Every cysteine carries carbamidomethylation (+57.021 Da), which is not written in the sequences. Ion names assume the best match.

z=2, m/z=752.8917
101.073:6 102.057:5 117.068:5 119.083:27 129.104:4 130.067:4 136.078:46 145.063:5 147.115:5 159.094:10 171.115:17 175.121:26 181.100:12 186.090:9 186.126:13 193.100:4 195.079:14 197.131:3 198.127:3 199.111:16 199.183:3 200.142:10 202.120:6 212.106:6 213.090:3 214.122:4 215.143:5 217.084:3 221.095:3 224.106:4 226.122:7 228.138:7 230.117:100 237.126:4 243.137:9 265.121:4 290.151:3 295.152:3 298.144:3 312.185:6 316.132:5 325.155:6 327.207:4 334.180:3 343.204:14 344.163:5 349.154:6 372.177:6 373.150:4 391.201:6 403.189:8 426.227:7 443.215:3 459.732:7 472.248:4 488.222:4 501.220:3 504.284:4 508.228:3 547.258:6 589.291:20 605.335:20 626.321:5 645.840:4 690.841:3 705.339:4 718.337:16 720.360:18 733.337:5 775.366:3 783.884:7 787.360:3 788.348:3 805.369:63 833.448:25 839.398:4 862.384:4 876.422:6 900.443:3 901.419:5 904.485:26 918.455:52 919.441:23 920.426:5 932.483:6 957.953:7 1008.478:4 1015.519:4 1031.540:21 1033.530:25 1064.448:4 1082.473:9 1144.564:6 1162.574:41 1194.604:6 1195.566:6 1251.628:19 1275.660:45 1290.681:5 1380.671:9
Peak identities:
- 101.073: Q immonium
- 102.057: E immonium
- 175.121: y1
- 202.120: a2
- 212.106: b2-H2O
- 213.090: b2-NH3
- 230.117: b2
- 290.151: y2
- 343.204: b3
- 391.201: y3
- 472.248: b4
- 504.284: y4
- 605.335: y5
- 720.360: y6
- 833.448: y7
- 900.443: b8
- 904.485: y8
- 1015.519: y9-H2O
- 1033.530: y9
- 1144.564: y10-H2O
- 1162.574: y10
- 1275.660: y11
Top hit: TQIEEALDTLTDR
Match confidence: very high
Not ruled out: none in contention
Elemental formula: C62H105N17O26 | Precursor error: +18.1 ppm | Bond coverage: 11 of 12 | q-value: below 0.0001 | Stretches of unproven order: T1-Q2

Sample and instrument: The sample: material: bacterial cells; medium: meat simulation medium; time: exponential growth phase. Peptides were produced with trypsin as the protease. Mass spectrometer Q Exactive HF-X, fragmentation HCD.